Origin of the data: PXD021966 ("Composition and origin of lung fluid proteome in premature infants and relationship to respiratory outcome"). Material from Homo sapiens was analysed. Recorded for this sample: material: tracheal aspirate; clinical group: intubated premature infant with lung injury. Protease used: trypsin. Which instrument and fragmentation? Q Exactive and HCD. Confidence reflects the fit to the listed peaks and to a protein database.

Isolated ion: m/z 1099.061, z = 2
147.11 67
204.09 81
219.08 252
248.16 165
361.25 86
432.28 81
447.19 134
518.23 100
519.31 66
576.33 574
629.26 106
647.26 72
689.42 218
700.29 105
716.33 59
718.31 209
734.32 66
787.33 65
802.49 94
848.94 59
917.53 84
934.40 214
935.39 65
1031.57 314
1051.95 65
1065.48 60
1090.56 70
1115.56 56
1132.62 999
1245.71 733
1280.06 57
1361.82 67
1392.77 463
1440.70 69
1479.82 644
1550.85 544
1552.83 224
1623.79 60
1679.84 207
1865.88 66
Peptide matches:
  SMLDAEASFITNDLLGSALTK [0.99]
Modifications: none
Molecular formula: C95H157N23O34S
Theoretical neutral mass: 2196.0984 Da
Backbone bonds with an ion: 18 of 20
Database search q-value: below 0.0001
From protein: Inter-alpha-trypsin inhibitor heavy chain H3 (ITIH3, Q06033)
Neutral mass: 2196.107 Da
Peptide ends: one end was not made by the enzyme
Order taken from the database: S1-M2, L3-D4
Assigned peaks:
- y1, 147.11
- b2, 219.08
- y2, 248.16
- y3, 361.25
- y4, 432.28
- b4, 447.19
- b5, 518.23
- y5, 519.31
- y6, 576.33
- b6-H2O, 629.26
- b6, 647.26
- y7, 689.42
- b7-H2O, 700.29
- b7, 718.31
- b8-H2O, 787.33
- y8, 802.49
- y9, 917.53
- b9-H2O, 934.40
- y10, 1031.57
- b10, 1065.48
- precursor-NH3^2+, 1090.56
- y11, 1132.62
- y12, 1245.71
- y13, 1392.77
- y14, 1479.82
- y15, 1550.85